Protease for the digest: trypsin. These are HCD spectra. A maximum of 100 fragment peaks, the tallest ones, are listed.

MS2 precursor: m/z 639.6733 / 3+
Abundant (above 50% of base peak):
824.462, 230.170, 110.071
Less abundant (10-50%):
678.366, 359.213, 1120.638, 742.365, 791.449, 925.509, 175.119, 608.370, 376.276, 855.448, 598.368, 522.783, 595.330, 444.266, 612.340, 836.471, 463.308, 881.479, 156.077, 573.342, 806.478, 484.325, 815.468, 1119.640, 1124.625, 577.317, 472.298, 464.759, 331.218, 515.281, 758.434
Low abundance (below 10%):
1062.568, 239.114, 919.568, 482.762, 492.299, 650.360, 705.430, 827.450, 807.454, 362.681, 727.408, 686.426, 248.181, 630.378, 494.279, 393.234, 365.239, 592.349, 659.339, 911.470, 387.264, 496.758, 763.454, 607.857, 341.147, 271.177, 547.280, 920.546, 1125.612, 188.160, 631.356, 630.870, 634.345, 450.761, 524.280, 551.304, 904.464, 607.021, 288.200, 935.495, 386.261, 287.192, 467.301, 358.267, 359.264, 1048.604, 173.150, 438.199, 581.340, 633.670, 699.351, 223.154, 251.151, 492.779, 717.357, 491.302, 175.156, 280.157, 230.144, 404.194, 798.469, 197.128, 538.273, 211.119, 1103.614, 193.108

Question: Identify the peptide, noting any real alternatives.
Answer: (tmt)-YTTM(ox)IHTPENPVIR
Estimated confidence: 99%

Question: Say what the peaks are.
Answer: imm. H 110.071, y1 175.119, whole tag 230.170, y2-NH3 271.177, y2 288.200, internal PEN 341.147, a1 365.239, b1 393.234, internal PENP 438.199, y4-NH3 467.301, y4 484.325, b2 494.279, b6²⁺ 496.758, y9-H2O²⁺ 522.783, b7-H2O²⁺ 538.273, b7²⁺ 547.280, b3-H2O 577.317, y5-NH3 581.340, b3 595.330, y5 598.368, parent-H2O³⁺ 633.670, b4-CH4SO 678.366, b10²⁺ 717.357, y6 727.408, b4 742.365, b5-CH4SO 791.449, y7 824.462, a5 827.450, b5 855.448, y8 925.509, y9 1062.568

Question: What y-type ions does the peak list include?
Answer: y1, y2, y4, y5, y6, y7, y8 and y9.

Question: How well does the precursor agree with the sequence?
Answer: Taking 639.6749 as the calculated m/z, the error equals -2.5 ppm.

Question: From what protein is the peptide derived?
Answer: Lanosterol 14-alpha demethylase (CYP51A1, Q16850, Homo sapiens), residues 490 to 503; the same sequence is also encoded elsewhere (other genes: 2).